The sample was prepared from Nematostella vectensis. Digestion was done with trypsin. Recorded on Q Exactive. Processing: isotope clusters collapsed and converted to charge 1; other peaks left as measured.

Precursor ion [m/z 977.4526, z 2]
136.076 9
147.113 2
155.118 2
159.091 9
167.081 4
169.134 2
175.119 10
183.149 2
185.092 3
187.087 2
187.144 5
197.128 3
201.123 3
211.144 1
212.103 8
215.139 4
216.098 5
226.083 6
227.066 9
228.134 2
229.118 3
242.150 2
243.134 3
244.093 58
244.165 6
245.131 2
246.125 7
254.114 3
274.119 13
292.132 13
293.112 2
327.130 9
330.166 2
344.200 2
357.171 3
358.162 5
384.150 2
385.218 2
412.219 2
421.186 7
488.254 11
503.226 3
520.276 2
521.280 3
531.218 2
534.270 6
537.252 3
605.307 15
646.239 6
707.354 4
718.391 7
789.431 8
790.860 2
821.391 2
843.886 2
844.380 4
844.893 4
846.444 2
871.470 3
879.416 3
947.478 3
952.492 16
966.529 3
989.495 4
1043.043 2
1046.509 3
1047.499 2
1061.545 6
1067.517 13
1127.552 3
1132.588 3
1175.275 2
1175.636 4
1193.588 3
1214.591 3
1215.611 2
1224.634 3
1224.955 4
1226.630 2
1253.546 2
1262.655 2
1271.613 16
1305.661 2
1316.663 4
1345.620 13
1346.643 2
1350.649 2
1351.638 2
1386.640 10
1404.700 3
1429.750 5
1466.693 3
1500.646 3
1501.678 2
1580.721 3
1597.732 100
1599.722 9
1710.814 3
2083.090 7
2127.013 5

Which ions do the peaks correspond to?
{"175.119": "y1 +R", "421.186": "y3 +MD", "534.270": "y4 +L", "605.307": "y5 +A", "718.391": "y6 +I", "789.431": "y7 +A", "952.492": "y8 +Y", "1067.517": "y9 +D", "1214.591": "y10 +F", "1271.613": "y11 +G", "1386.640": "y12 +D", "1597.732": "y14 +PN", "1710.814": "y15 +I", "244.093": "b2 +DQ", "790.860": "y14-NH3++", "226.083": "b2-H2O", "227.066": "b2-NH3", "216.098": "a2", "183.149": "int IP-CO", "211.144": "int IP", "212.103": "int PN", "242.150": "int QI", "245.131": "int LM", "327.130": "int PND", "384.150": "int PNDG", "531.218": "int PNDGF", "136.076": "imm Y"}

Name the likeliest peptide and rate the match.
DQIPNDGFDYAIALMDR (prob. 99%)

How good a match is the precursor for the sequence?
Error in ppm: -1.6 (calculated m/z 977.4542).

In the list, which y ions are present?
y1, y3, y4, y5, y6, y7, y8, y9, y10, y11, y12, y14 and y15.